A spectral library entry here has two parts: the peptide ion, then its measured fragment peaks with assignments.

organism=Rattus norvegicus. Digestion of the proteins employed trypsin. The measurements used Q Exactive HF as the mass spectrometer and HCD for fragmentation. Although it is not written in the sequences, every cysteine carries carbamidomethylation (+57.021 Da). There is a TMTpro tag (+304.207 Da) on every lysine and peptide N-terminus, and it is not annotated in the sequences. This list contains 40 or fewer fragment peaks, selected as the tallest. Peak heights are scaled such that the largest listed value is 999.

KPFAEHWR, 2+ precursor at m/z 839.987
175.119 999 "y1"
211.045 426
211.052 119
230.170 526
233.180 186
272.172 208
304.026 348
305.214 653 "cleaved tag"
323.224 111
324.145 164
344.171 134 "y2-NH3"
361.198 230 "y2"
376.288 136
388.287 304
404.283 203
451.320 131
481.230 146 "y3-NH3"
498.257 664 "y3"
554.271 137
582.266 234 "internal PFAEH"
582.397 166
591.362 121 "b5(2+)"
618.854 104
645.895 104
698.337 151 "y5"
705.951 127
709.520 182 "a1"
737.516 449 "b1"
768.344 191 "internal PFAEHW"
925.430 277 "y7-NH3"
942.458 606 "y7"
1249.756 104
1253.771 101
1501.802 182
1506.819 148
1517.817 312
1518.823 665
1521.830 375
1522.836 585
1523.840 647
Probability correct: 98%

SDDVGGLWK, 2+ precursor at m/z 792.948
136.076 92
159.092 128 "imm(W)"
174.153 91
185.092 259
210.037 110
213.087 279
230.170 831
232.177 99
233.180 226
305.214 866 "cleaved tag"
348.257 95
367.722 113
376.252 300
388.288 391
390.304 116
392.246 131 "b1"
418.298 203
451.320 999 "y1"
489.336 95
507.274 233 "b2"
522.357 384
533.326 151
580.362 86
604.363 177
622.301 770 "b3"
637.380 116
637.399 226 "y2"
648.353 512
691.396 86
716.427 120
721.369 146 "b4"
734.438 275
778.391 123 "b5"
807.506 93 "y4"
835.412 342 "b6"
864.526 158 "y5"
920.501 166 "a7"
948.496 239 "b7"
963.595 107 "y6"
1428.752 85
Probability correct: 99%